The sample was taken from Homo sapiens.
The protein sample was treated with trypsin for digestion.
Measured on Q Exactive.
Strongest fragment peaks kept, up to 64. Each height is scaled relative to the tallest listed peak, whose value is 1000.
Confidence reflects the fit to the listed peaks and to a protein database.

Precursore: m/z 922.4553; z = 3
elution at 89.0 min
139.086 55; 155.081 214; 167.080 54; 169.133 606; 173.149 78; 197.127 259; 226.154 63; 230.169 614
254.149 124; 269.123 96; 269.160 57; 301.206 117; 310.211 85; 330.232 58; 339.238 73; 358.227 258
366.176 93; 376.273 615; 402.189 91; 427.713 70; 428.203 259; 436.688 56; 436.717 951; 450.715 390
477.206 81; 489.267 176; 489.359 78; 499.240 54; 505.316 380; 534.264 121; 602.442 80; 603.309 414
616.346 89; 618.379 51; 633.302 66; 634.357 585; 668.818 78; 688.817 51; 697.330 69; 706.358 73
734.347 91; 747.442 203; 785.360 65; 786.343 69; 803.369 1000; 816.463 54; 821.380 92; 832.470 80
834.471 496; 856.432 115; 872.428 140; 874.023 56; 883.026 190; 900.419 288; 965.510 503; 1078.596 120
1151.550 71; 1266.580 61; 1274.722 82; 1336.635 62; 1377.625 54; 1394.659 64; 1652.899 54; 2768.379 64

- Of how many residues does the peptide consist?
  21 residues long.

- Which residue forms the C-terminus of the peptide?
  Residue: lysine (K).

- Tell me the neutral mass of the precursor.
  Multiplying (m/z − 1.00728) by 3 gives a neutral mass of 2764.344 Da.

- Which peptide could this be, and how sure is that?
  [+229.1629]-QMNMS[+79.9663]PPPGNAGPVIMSIEEK[+229.1629]
Chance of being right: 0.99
Next best: -

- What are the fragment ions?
  m/z 376.27: y_1 +K[+229.1629]
m/z 505.32: y_2 +E
m/z 634.36: y_3 +E
m/z 747.44: y_4 +I
m/z 834.47: y_5 +S
m/z 965.51: y_6 +M
m/z 1078.60: y_7 +I
m/z 1274.72: y_9 +PV
m/z 358.23: b_1 +[+229.1629]-Q
m/z 489.27: b_2 +M
m/z 603.31: b_3 +N
m/z 734.35: b_4 +M
m/z 616.35: y_3-H2O
m/z 816.46: y_5-H2O
m/z 803.37: b_5-H3PO4
m/z 900.42: b_6-H3PO4
m/z 1151.55: b_9-H3PO4
m/z 1336.64: b_11-H3PO4
m/z 330.23: a_1
m/z 706.36: a_4
m/z 155.08: PG internal
m/z 169.13: PV-CO internal
m/z 197.13: PV internal
m/z 254.15: GPV internal
m/z 269.12: PGN internal
m/z 310.21: PVI internal
m/z 366.18: PPGN internal
m/z 534.26: PPPGNA internal
m/z 230.17: tag ion